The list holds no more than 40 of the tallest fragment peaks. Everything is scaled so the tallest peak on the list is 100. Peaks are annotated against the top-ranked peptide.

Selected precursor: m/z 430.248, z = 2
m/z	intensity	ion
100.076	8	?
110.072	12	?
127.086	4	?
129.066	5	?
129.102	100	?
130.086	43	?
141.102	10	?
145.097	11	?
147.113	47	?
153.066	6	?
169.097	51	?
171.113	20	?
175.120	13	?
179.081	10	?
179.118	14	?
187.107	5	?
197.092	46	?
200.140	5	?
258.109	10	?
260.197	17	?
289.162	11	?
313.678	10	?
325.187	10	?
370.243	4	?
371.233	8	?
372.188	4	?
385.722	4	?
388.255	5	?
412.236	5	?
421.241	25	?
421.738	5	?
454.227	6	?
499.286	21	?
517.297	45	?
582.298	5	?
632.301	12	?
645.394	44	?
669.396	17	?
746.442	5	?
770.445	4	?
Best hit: unidentified

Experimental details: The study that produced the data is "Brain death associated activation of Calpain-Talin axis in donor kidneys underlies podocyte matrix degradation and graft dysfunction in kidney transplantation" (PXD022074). Sample origin: Homo sapiens. Sample conditions: run type: fraction series; material: kidney cortex biopsy, pooled; fraction: gel slice 11. Digestion protease: trypsin. The instrument was Q Exactive HF.